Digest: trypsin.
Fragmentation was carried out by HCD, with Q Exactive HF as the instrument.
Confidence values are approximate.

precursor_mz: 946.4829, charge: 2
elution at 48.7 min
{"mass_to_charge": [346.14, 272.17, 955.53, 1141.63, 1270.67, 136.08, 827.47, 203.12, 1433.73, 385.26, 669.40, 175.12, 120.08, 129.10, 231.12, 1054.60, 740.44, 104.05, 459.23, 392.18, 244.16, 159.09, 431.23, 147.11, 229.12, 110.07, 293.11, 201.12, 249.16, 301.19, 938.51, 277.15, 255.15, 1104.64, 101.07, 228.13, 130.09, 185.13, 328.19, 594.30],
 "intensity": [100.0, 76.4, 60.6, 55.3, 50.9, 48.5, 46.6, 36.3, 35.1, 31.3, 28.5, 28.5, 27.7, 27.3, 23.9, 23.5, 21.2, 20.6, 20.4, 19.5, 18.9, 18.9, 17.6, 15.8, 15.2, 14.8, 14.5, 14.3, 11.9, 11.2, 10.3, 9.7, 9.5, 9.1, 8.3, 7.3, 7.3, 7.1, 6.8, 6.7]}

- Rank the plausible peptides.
  * MVDLYESVQSAGNILPR (near certain, 99%)

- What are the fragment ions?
  m/z 101.07: imm Q
m/z 104.05: imm M
m/z 136.08: imm Y
m/z 175.12: y1+
m/z 201.12: int. DL-CO
m/z 203.12: a2+
m/z 228.13: int. VQ
m/z 229.12: int. DL
m/z 231.12: b2+
m/z 249.16: int. LY-CO
m/z 255.15: y2-NH3+
m/z 272.17: y2+
m/z 277.15: int. LY
m/z 293.11: int. YE
m/z 328.19: int. VDL
m/z 346.14: b3+
m/z 385.26: y3+
m/z 392.18: int. DLY
m/z 431.23: a4+
m/z 459.23: b4+
m/z 669.40: y6+
m/z 740.44: y7+
m/z 827.47: y8+
m/z 938.51: y9-NH3+
m/z 955.53: y9+
m/z 1054.60: y10+
m/z 1141.63: y11+
m/z 1270.67: y12+
m/z 1433.73: y13+

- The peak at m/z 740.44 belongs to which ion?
  The ion y7+ gives the peak at m/z 740.44; it corresponds to the last 7 residues (AGNILPR), charge 1+.

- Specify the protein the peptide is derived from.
  Uncharacterized protein (PCOR1329_LOCUS442, A0ABN9P9J2, Prorocentrum cordatum), residues 422 to 438.

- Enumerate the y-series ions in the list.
  y1, y2, y3, y6, y7, y8, y9, y10, y11, y12 and y13.

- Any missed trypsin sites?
  No missed sites.